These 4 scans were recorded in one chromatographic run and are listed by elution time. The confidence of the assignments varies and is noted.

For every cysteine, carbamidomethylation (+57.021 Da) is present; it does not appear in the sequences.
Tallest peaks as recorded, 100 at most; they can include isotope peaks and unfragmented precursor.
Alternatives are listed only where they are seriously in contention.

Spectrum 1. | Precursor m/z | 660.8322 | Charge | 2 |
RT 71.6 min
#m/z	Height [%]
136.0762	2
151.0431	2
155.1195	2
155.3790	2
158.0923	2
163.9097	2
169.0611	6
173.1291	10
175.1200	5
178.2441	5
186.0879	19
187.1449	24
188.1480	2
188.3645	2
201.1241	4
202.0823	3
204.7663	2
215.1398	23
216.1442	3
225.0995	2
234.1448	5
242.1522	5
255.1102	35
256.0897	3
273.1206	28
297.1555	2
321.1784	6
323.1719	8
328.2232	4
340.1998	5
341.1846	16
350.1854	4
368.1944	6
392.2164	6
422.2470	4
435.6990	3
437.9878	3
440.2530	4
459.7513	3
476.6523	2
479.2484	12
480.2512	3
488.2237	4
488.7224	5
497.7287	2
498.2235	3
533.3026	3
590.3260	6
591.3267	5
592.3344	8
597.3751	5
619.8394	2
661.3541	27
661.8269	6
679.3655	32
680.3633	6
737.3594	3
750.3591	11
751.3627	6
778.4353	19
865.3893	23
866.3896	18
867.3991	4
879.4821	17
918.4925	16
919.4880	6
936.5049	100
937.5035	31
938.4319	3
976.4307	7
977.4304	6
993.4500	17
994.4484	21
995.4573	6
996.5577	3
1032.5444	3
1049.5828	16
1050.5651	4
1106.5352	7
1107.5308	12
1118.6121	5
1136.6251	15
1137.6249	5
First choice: TLIQN(deam)CGGSTIR
Estimated probability: 99%
Monoisotopic mass: 1319.6504 Da | Mass error: -0.4 ppm | Protein: T-complex protein 1 subunit gamma (cct-3, Q9N4J8)
Ions assigned: 158.0923 (y1-NH3), 175.1200 (y1), 187.1449 (a2), 188.1480 (a2 isotope), 202.0823 (internal GGS), 215.1398 (b2), 216.1442 (b2 isotope), 328.2232 (b3), 488.2237 (y9-H2O 2+), 488.7224 (y9-NH3 2+), 533.3026 (y5), 590.3260 (y6), 750.3591 (y7), 751.3627 (y7 isotope), 865.3893 (y8), 866.3896 (y8 isotope), 867.3991 (y8 2nd isotope), 976.4307 (y9-NH3), 977.4304 (y9-NH3 isotope), 993.4500 (y9), 994.4484 (y9 isotope), 995.4573 (y9 2nd isotope), 1106.5352 (y10)

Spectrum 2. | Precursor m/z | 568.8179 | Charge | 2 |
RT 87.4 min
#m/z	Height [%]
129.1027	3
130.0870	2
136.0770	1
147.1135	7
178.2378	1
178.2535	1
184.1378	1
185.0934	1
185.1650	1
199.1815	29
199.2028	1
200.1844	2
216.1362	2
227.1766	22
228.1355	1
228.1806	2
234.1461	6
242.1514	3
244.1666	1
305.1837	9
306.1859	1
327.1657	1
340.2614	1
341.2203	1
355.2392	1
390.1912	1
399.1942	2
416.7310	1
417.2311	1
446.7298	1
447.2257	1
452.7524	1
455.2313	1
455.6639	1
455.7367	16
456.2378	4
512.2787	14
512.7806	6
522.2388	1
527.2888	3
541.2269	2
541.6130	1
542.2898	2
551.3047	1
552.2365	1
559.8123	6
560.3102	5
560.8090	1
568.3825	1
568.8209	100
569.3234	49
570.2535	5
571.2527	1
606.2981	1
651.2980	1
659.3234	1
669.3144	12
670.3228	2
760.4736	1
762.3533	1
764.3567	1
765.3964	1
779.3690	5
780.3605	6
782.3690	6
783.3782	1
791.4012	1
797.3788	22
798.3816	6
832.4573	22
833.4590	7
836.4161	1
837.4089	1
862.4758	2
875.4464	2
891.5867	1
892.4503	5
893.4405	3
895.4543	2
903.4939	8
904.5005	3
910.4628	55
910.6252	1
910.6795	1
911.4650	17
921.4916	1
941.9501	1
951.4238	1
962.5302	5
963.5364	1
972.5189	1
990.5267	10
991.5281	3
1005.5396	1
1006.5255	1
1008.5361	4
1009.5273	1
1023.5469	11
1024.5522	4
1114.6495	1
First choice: LLLQVQDASK + a sodium ion in place of a proton (+21.982 Da) (site open)
Estimated probability: 90%
Ions assigned: 129.1027 (y1-H2O), 130.0870 (y1-NH3), 147.1135 (y1), 199.1815 (a2), 200.1844 (a2 isotope), 216.1362 (y2-H2O), 227.1766 (b2), 228.1355 (internal QV), 228.1806 (b2 isotope), 234.1461 (y2), 242.1514 (internal LQ), 305.1837 (y3), 306.1859 (y3 isotope), 340.2614 (b3), 341.2203 (internal LQV), 390.1912 (y7-H2O 2+), 399.1942 (y7 2+), 446.7298 (y8-H2O 2+), 447.2257 (y8-NH3 2+), 455.7367 (y8 2+), 456.2378 (y8 2+ isotope), 512.2787 (y9 2+), 512.7806 (y9 2+ isotope), 552.2365 (y5-H2O), 559.8123 (p-H2O 2+), 560.3102 (p-H2O 2+ isotope), 560.8090 (p-H2O 2+ 2nd isotope), 568.8209 (p 2+), 569.3234 (p 2+ isotope), 669.3144 (y6), 670.3228 (y6 isotope), 779.3690 (y7-H2O), 780.3605 (y7-NH3), 797.3788 (y7), 798.3816 (y7 isotope), 832.4573 (b7), 833.4590 (b7 isotope), 892.4503 (y8-H2O), 893.4405 (y8-NH3), 903.4939 (b8), 904.5005 (b8 isotope), 910.4628 (y8), 911.4650 (y8 isotope), 962.5302 (a9), 963.5364 (a9 isotope), 972.5189 (b9-H2O), 990.5267 (b9), 991.5281 (b9 isotope), 1005.5396 (y9-H2O), 1006.5255 (y9-NH3), 1023.5469 (y9), 1024.5522 (y9 isotope)

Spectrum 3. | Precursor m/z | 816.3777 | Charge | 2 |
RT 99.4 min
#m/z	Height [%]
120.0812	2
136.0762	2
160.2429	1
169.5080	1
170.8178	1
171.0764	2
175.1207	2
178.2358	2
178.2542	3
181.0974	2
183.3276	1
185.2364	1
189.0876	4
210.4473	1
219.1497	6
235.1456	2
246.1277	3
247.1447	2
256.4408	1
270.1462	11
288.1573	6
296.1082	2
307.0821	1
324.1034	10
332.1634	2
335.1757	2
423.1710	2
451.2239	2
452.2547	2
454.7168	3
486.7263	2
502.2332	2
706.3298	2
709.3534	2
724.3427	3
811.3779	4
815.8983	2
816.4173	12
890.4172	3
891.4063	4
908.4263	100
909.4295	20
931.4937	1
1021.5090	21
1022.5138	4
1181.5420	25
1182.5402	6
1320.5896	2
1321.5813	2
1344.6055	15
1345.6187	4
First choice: TSVYCLPSSNSW(kyn)AR
Estimated probability: 80%
Ions assigned: 136.0762 (Y immonium), 171.0764 (b2-H2O), 175.1207 (y1), 189.0876 (b2), 270.1462 (b3-H2O), 288.1573 (b3), 296.1082 (internal YC-CO), 324.1034 (internal YC), 423.1710 (internal VYC), 451.2239 (b4), 454.7168 (y8 2+), 706.3298 (b6-H2O), 724.3427 (b6), 811.3779 (y7), 890.4172 (b8-H2O), 891.4063 (y8-NH3), 908.4263 (b8), 909.4295 (b8 isotope), 1021.5090 (y9), 1022.5138 (y9 isotope), 1181.5420 (y10), 1182.5402 (y10 isotope), 1344.6055 (y11), 1345.6187 (y11 isotope)

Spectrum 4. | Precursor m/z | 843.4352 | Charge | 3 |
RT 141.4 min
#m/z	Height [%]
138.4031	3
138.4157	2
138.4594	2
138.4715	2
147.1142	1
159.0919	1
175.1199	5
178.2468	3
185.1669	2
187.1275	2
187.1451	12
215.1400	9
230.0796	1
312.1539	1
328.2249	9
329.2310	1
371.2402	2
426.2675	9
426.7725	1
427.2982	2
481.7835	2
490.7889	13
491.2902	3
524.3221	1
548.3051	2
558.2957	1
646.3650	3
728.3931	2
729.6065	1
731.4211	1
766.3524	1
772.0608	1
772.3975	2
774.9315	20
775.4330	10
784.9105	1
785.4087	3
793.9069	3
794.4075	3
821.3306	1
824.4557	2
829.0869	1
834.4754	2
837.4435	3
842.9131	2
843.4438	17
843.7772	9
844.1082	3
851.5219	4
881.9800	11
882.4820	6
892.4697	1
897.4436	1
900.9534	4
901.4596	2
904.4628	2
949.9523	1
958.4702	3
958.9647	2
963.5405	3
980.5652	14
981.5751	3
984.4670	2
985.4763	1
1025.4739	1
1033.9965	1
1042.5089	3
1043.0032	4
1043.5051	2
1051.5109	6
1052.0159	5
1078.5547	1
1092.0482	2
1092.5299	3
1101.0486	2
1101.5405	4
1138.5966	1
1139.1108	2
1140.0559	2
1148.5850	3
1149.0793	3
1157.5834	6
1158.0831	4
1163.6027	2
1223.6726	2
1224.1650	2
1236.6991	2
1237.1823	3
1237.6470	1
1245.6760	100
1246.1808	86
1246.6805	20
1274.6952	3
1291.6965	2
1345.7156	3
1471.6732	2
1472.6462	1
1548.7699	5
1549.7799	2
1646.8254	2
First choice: TILVWDVDSVAPVDEGPIGRPVR + a potassium ion in place of a proton (+37.956 Da) (site open)
Estimated probability: 90%
Protein: Small ribosomal subunit protein RACK1 (rack-1, Q21215)
Ions assigned: 159.0919 (W immonium), 175.1199 (y1), 187.1451 (a2), 215.1400 (b2), 328.2249 (b3), 329.2310 (b3 isotope), 371.2402 (y3), 426.2675 (y8 2+), 426.7725 (y8 2+ isotope), 427.2982 (b4), 481.7835 (y9-H2O 2+), 490.7889 (y9 2+), 491.2902 (y9 2+ isotope), 548.3051 (y10 2+), 646.3650 (y12 2+), 731.4211 (y14 2+), 766.3524 (b6), 772.0608 (y21 3+), 772.3975 (y21 3+ isotope), 774.9315 (y15 2+), 775.4330 (y15 2+ isotope), 837.4435 (p-H2O 3+), 843.4438 (p 3+), 843.7772 (p 3+ isotope), 844.1082 (p 3+ 2nd isotope), 851.5219 (y8), 881.9800 (y17 2+), 882.4820 (y17 2+ isotope), 949.9523 (y18-NH3 2+), 958.4702 (y18 2+), 958.9647 (y18 2+ isotope), 963.5405 (y9-NH3), 980.5652 (y9), 981.5751 (y9 isotope), 1042.5089 (y19-H2O 2+), 1043.0032 (y19-NH3 2+), 1043.5051 (y19-NH3 2+ isotope), 1051.5109 (y19 2+), 1052.0159 (y19 2+ isotope), 1078.5547 (y10-NH3), 1092.0482 (y20-H2O 2+), 1092.5299 (y20-NH3 2+), 1101.0486 (y20 2+), 1101.5405 (y20 2+ isotope), 1148.5850 (y21-H2O 2+), 1149.0793 (y21-H2O 2+ isotope), 1157.5834 (y21 2+), 1158.0831 (y21 2+ isotope), 1274.6952 (y12-NH3), 1291.6965 (y12), 1345.7156 (y13-NH3), 1548.7699 (b14), 1549.7799 (b14 isotope), 1646.8254 (y16-NH3)

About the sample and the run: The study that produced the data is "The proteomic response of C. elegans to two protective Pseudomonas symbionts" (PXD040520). The analysed material came from Caenorhabditis elegans. Sample details: material: whole body; genotype: wild type; treatment: Pseudomonas lurida MYb11; time: 12 h post L4 (young adult); medium: peptone-free medium plates. Peptides were generated by digestion with trypsin. Recorded with HCD fragmentation (instrument: Orbitrap Fusion Lumos).